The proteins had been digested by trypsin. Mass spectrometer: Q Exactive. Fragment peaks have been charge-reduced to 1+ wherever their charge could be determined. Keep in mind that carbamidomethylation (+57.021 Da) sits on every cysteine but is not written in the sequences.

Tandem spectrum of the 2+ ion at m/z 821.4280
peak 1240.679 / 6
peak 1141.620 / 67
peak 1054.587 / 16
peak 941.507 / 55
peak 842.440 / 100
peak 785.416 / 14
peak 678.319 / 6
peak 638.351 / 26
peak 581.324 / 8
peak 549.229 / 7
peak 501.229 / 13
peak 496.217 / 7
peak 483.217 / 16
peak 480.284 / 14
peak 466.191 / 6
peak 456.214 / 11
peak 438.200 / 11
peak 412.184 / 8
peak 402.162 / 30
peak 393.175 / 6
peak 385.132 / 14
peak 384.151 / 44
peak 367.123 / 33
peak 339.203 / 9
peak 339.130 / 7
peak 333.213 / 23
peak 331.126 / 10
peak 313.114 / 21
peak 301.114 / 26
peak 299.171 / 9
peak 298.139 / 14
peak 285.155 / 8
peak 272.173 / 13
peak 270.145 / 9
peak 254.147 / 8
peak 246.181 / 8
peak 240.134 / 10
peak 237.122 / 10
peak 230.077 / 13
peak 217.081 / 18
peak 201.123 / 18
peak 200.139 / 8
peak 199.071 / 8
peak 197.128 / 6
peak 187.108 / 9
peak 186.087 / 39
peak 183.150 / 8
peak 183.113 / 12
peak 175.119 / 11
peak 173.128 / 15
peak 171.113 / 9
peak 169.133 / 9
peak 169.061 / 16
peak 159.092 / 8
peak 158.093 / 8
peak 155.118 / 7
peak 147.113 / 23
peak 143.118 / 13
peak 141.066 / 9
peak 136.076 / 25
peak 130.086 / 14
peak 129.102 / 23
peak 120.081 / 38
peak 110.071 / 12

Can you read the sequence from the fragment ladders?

The neutral mass of the precursor (m/z 821.4280, 2+) is 1640.841 Da.

y ions, from the C-terminus, starting at water plus a proton (19.018):
y1 147.113: +128.095 = K
y2 246.181: +99.068 = V
y3 333.213: +87.032 = S
y4 480.284: +147.071 = F
y5 581.324: +101.040 = T
y6 638.351: +57.027 = G
y7 785.416: +147.065 = F
y8 842.440: +57.024 = G
y9 941.507: +99.067 = V
y10 1054.587: +113.080 = L/I
y11 1141.620: +87.033 = S
y12 1240.679: +99.059 = V
MH+ exceeds the last y ion by 401.17, corresponding to residues left unassigned

b series, N-terminal residue first, counted from a proton (1.007):
b2 186.087: +185.080 = a gap consistent with A + N, or G + Q
b3 301.114: +115.027 = D
b4 402.162: +101.048 = T
b5 501.229: +99.067 = V

Partial sequence: {185.080}DTVSLVGFGTFSVK. Any L could be I.

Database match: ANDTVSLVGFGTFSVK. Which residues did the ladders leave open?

- AN: calculated 185.080, observed 185.080
Whole peptide: calculated 1640.841 Da, measured 1640.841.

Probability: 0.99
Assigned peaks:
- imm F, 120.08
- y1-H2O, 129.10
- y1-NH3, 130.09
- y1, 147.11
- a2, 158.09
- b2-NH3, 169.06
- int TV-CO, 173.13
- int TV-H2O, 183.11
- b2, 186.09
- int VS, 187.11
- int DT-H2O, 199.07
- int TV, 201.12
- int DT, 217.08
- int ND, 230.08
- y2, 246.18
- b3, 301.11
- int NDT-H2O, 313.11
- int NDT, 331.13
- y3, 333.21
- b4-H2O, 384.15
- b4-NH3, 385.13
- int GTFS, 393.18
- b4, 402.16
- y4, 480.28
- b5-H2O, 483.22
- b5, 501.23
- y5, 581.32
- y6, 638.35
- y7, 785.42
- y8, 842.44
- y9, 941.51
- y10, 1054.59
- y11, 1141.62
- y12, 1240.68